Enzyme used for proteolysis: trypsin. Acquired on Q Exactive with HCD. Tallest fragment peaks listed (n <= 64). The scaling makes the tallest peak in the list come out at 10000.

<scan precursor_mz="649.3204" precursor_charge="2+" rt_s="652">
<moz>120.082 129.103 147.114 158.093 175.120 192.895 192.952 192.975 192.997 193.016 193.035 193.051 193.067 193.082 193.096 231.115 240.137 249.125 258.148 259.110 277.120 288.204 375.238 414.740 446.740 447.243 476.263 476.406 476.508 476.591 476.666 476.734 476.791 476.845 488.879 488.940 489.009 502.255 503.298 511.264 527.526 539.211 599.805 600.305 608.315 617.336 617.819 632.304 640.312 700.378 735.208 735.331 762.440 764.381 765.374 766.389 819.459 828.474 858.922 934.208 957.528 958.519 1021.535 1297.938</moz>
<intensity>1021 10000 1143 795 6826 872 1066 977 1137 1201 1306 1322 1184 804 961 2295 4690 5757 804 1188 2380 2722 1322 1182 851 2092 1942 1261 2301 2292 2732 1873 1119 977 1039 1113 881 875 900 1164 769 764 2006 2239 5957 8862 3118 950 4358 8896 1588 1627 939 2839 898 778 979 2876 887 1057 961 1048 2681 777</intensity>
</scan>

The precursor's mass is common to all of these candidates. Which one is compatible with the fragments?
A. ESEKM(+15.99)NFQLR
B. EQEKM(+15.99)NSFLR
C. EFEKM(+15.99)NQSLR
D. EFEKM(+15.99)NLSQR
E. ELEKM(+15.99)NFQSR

Candidate C, EFEKM(+15.99)NQSLR. How many b and y ions match? 2 for A, 2 for B, 9 for C, 7 for D and 1 for E.

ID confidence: 0.99
Fragment assignments: 175.120 -> y(1) | 288.204 -> y(2) | 375.238 -> y(3) | 503.298 -> y(4) | 617.336 -> y(5) | 764.381 -> y(6) | 446.740 -> y(7)²⁺ | 511.264 -> y(8)²⁺ | 277.120 -> b(2) | 158.093 -> y(1)-NH3 | 700.378 -> y(6)-CH4SO | 828.474 -> y(7)-CH4SO | 414.740 -> y(7)-CH4SO²⁺ | 502.255 -> y(8)-H2O²⁺ | 259.110 -> b(2)-H2O | 249.125 -> a(2) | 640.312 -> precursor-H2O²⁺ | 120.082 -> immonium F